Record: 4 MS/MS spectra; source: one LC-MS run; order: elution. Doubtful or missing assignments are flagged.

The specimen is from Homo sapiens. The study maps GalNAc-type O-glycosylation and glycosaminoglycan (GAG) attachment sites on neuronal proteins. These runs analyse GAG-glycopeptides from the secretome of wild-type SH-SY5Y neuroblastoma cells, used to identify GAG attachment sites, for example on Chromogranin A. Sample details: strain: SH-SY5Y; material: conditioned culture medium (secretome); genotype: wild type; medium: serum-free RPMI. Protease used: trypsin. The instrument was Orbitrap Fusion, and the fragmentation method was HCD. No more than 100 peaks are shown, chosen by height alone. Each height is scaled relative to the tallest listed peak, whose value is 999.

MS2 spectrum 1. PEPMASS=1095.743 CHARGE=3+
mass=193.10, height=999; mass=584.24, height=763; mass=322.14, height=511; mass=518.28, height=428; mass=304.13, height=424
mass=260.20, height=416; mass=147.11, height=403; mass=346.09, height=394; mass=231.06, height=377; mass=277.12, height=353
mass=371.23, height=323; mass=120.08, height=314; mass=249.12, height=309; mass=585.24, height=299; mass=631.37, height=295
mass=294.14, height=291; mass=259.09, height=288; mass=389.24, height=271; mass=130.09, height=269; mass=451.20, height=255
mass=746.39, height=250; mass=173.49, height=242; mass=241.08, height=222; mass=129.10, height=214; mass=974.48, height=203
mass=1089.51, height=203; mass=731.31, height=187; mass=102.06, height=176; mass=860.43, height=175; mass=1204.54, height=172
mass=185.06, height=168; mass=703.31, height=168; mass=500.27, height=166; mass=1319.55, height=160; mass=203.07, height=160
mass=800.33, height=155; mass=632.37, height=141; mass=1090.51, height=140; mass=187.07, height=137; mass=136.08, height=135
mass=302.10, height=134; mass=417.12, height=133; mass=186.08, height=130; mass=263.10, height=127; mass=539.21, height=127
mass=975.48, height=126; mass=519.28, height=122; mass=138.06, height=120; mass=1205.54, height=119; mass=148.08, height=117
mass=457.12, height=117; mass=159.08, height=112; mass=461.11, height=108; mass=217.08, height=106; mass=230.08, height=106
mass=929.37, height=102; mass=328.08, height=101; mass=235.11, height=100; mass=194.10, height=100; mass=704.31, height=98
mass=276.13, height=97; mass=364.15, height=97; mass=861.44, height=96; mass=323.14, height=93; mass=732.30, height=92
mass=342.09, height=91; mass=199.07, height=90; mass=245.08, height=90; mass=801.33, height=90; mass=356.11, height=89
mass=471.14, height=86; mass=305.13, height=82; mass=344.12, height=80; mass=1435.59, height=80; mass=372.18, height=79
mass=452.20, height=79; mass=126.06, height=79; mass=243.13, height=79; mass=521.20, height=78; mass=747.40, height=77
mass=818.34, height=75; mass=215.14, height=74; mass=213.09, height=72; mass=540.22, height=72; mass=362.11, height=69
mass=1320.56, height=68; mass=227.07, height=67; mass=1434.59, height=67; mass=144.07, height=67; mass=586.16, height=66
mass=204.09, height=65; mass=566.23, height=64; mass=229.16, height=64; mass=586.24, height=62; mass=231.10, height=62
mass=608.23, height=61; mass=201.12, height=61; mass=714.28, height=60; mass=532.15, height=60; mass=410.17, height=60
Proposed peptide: (+57.02)-YTFDFSEEEDDDADDDDDDNNDLEELK - 70%
Peak identities: E immonium = 102.06, F immonium = 120.08, y1-H2O = 129.10, y1-NH3 = 130.09, Y immonium = 136.08, y1 = 147.11, internal DA-CO = 159.08, internal DA = 187.07, a1 = 193.10, a1 iso1 = 194.10, internal SE-H2O = 199.07, internal DD-CO = 203.07, internal LE-CO = 215.14, internal SE = 217.08, internal ED-H2O = 227.07, internal DN = 230.08, internal DD = 231.06, internal EE-CO = 231.10, internal FS = 235.11, internal EE-H2O = 241.08, internal LE = 243.13, internal ED = 245.08, internal TF = 249.12, internal EE = 259.09, y2 = 260.20, internal FD = 263.10, a2 = 294.14, internal DDA = 302.10, b2-H2O = 304.13, b2-H2O iso1 = 305.13, b2 = 322.14, b2 iso1 = 323.14, internal DNN = 344.12, internal DDD = 346.09, internal TFD = 364.15, y3-H2O = 371.23, internal LEE = 372.18, y3 = 389.24, internal FDF = 410.17, internal DDDA = 417.12, b3-H2O = 451.20, b3-H2O iso1 = 452.20, internal DDDD = 461.11, y4-H2O = 500.27, y4 = 518.28, y4 iso1 = 519.28, b4-H2O = 566.23, b4 = 584.24, b4 iso1 = 585.24, b4 iso2 = 586.24, y5 = 631.37, y5 iso1 = 632.37, a5 = 703.31, a5 iso1 = 704.31, b5 = 731.31, b5 iso1 = 732.30, y6 = 746.39, y6 iso1 = 747.40, b6-H2O = 800.33, b6-H2O iso1 = 801.33, b6 = 818.34, y7 = 860.43, y7 iso1 = 861.44, b7-H2O = 929.37, y8 = 974.48, y8 iso1 = 975.48, y9 = 1089.51, y9 iso1 = 1090.51, y10 = 1204.54, y10 iso1 = 1205.54, y11 = 1319.55, y11 iso1 = 1320.56, y12 = 1434.59, y12 iso1 = 1435.59

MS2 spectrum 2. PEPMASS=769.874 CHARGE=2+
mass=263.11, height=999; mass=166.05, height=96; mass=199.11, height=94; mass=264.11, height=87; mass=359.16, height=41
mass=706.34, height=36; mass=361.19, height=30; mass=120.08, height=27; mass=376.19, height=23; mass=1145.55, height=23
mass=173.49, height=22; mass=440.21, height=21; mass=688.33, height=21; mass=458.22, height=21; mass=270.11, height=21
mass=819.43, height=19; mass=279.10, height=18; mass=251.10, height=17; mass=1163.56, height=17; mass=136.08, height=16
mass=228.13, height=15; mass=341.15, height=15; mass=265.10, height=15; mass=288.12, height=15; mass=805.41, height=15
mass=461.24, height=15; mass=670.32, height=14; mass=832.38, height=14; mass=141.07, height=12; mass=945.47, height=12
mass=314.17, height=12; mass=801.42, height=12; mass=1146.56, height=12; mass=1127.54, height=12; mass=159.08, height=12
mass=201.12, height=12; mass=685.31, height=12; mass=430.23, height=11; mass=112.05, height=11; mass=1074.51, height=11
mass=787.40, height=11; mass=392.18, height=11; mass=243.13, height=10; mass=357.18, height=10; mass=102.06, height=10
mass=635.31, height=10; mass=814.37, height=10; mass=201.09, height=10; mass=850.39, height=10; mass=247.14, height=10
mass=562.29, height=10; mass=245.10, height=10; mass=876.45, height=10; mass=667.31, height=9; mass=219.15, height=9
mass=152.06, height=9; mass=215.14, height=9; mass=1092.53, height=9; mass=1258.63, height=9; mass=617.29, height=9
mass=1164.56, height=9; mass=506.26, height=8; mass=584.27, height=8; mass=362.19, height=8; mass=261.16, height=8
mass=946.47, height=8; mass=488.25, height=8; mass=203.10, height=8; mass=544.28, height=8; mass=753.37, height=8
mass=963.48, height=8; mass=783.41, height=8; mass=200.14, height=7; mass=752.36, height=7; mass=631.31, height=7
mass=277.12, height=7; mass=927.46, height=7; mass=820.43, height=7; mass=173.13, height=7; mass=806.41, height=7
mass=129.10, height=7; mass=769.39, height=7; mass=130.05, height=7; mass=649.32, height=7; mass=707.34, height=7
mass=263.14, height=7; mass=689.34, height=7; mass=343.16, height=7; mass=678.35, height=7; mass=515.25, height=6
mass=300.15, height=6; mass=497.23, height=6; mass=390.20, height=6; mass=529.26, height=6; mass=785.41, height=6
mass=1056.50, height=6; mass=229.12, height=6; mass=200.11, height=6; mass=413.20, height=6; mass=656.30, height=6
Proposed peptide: GTEAVGSTFLEAIPM(+15.99) - 99%
Mods: oxidation on M15
Chemical formula: C67H107N15O24S
Theoretical neutral mass: 1537.7334 Da
Bonds covered: 11 of 14
Peak identities: E immonium = 102.06, F immonium = 120.08, b2-H2O = 141.07, b2 = 159.08, y1 = 166.05, y2-CH4SO = 199.11, y2-CH4SO iso1 = 200.11, internal EA = 201.09, internal LE-CO = 215.14, internal AVG = 228.13, internal LE = 243.13, y2-H2O = 245.10, internal FL = 261.16, y2 = 263.11, y2 iso1 = 264.11, b3-H2O = 270.11, b3 = 288.12, internal EAV = 300.15, internal LEA = 314.17, b4-H2O = 341.15, internal EAVG = 357.18, b4 = 359.16, y3 = 376.19, internal FLE = 390.20, a5 = 430.23, b5-H2O = 440.21, b5 = 458.22, internal FLEA = 461.24, b6-H2O = 497.23, b6 = 515.25, b7-H2O = 584.27, b8-H2O = 685.31, b9-H2O = 832.38, b9 = 850.39, b10-H2O = 945.47, b10-H2O iso1 = 946.47, b10 = 963.48, b11-H2O = 1074.51, b11 = 1092.53, b12-H2O = 1145.55, b12-H2O iso1 = 1146.56, b12 = 1163.56, b12 iso1 = 1164.56, b13-H2O = 1258.63

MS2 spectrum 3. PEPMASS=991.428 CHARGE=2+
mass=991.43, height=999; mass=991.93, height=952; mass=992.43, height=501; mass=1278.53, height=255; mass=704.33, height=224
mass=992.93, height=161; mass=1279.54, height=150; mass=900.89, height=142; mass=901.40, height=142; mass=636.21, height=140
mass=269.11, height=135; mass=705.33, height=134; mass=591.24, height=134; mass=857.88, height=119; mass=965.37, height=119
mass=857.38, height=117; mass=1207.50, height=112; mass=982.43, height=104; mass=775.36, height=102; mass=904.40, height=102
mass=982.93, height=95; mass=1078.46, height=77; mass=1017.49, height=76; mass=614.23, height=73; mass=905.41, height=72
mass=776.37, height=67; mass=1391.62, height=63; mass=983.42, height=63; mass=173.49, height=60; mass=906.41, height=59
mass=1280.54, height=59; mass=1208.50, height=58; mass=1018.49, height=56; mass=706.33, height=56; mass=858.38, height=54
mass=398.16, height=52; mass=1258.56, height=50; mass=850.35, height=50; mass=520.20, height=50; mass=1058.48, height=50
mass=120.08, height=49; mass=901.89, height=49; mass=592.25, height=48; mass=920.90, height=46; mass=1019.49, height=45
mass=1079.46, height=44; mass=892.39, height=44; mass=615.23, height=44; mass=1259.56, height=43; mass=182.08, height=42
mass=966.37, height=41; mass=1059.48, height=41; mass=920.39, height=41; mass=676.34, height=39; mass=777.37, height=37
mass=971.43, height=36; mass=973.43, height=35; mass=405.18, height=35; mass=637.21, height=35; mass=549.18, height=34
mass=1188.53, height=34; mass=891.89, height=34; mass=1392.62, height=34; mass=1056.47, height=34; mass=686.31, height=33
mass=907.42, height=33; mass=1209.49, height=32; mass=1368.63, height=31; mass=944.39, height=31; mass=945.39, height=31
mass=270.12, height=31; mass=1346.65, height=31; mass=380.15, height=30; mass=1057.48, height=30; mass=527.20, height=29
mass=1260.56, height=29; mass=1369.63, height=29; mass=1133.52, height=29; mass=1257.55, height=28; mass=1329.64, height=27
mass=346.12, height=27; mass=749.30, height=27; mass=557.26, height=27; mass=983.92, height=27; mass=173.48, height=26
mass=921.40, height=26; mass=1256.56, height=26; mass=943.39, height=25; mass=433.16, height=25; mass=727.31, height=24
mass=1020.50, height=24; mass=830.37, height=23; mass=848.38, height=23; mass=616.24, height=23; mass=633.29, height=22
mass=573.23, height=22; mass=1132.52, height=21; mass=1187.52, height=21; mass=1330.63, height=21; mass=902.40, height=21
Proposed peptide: no peptide assigned

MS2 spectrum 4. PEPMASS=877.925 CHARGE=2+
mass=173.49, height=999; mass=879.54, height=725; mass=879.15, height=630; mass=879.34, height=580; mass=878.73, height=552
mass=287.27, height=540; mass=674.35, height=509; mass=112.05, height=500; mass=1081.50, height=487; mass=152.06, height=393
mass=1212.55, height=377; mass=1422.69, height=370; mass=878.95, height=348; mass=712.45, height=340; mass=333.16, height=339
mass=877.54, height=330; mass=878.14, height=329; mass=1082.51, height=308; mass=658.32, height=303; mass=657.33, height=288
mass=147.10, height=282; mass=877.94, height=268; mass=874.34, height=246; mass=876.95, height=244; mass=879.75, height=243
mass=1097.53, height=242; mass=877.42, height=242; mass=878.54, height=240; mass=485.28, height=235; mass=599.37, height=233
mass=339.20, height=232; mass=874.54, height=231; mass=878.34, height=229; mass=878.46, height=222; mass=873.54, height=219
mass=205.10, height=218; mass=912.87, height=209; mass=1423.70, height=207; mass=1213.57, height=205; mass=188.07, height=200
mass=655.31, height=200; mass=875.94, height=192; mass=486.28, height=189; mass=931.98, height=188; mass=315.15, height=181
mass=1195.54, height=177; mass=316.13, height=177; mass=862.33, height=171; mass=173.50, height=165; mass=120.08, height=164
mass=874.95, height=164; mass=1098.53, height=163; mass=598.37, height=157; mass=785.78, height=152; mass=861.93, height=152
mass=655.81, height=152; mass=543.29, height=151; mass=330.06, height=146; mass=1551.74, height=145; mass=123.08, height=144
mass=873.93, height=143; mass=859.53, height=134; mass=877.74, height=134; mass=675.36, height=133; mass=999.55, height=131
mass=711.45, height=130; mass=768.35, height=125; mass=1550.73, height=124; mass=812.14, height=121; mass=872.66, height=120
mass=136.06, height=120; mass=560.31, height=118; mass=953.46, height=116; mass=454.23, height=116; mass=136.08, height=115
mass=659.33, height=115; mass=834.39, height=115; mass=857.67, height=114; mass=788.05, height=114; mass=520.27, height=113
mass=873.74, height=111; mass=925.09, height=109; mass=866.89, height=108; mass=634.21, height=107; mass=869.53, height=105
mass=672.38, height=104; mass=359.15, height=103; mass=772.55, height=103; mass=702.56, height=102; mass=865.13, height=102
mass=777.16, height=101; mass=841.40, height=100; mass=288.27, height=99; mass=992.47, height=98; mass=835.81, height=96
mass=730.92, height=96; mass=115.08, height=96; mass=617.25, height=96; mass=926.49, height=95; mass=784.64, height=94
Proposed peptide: LGELFNPYYDPLQW - 85%
Mods: none
Chemical formula: C86H115N17O23
Theoretical neutral mass: 1753.8352 Da
Bonds covered: 6 of 13
Peak identities: F immonium = 120.08, Y immonium = 136.08, y1 = 205.10, y2-H2O = 315.15, y2-NH3 = 316.13, y2 = 333.16, internal PLQ = 339.20, internal DPLQ = 454.23, y4 = 543.29, b5 = 560.31, b6-NH3 = 657.33, y5 = 658.32, y5 iso1 = 659.33, b6 = 674.35, b6 iso1 = 675.36, y8 = 1081.50, y8 iso1 = 1082.51, b9 = 1097.53, b9 iso1 = 1098.53, y9 = 1195.54, b10 = 1212.55, b12 = 1422.69, b12 iso1 = 1423.70, b13 = 1550.73, b13 iso1 = 1551.74